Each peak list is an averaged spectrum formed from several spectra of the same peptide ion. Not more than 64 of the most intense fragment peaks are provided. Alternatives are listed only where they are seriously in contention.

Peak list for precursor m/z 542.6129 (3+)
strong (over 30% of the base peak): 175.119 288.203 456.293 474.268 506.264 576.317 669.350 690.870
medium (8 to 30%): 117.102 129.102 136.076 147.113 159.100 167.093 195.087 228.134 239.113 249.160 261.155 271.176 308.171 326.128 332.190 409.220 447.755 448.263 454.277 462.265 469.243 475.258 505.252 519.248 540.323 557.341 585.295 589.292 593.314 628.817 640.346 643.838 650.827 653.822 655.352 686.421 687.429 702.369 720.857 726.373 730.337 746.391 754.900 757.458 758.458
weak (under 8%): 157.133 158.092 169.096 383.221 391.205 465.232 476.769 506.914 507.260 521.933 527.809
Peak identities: y1 (175.119), y2 (288.203), y4 (456.293), y5 (557.341), b3 (308.171), b4 (409.220), y1-NH3 (158.092), y2-NH3 (271.176), y11-H2O²⁺ (650.827), b4-H2O (391.205)
ID: IGHTVER[Dioxidation]EDTPAIR
ID confidence: fairly high, 90%
Modifications: dioxidation on R7
Molecular formula: C67H112N22O25
Calculated monoisotopic mass: 1624.8169 Da
Explained intensity: 21%
Backbone bonds with an ion: 6 of 13
From protein: Large ribosomal subunit protein uL30 (rpmD, P0AG51)
Location: 32-45
Residues the ladder does not order: I1-H3, V5-D9, P11-A12

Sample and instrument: Species of origin: Escherichia coli. Peptide fragmentation: HCD.